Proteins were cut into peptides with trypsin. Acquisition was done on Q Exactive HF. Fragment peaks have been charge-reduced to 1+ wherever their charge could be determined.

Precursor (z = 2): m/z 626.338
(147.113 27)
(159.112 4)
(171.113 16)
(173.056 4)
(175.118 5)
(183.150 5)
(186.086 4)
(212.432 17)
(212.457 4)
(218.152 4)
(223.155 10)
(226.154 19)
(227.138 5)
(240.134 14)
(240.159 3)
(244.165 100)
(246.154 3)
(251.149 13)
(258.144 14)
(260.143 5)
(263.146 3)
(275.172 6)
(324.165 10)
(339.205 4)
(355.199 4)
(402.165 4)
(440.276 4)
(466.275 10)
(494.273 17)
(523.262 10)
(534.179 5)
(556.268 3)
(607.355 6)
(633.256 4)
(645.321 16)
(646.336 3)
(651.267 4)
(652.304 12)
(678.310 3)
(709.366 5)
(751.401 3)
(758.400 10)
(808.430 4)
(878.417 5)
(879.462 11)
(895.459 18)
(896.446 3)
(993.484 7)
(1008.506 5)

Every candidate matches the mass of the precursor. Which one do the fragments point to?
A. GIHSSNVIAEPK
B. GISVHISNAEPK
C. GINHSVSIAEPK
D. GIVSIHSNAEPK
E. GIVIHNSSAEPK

B
Matches (b and y ions) = 6 for A, 12 for B, 6 for C, 9 for D and 6 for E.

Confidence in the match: 99%
Assignments: y1 = 147.113, b2 = 171.113, internal NA = 186.086, internal HI-CO = 223.155, y2-H2O = 226.154, y2-NH3 = 227.138, b3-H2O = 240.134, y2 = 244.165, internal HI = 251.149, b3 = 258.144, internal SVH = 324.165, b4-H2O = 339.205, y3-H2O = 355.199, a5 = 466.275, b5 = 494.273, b6 = 607.355, y6 = 645.321, y7 = 758.400, b8 = 808.430, b9 = 879.462, y8 = 895.459, b10 = 1008.506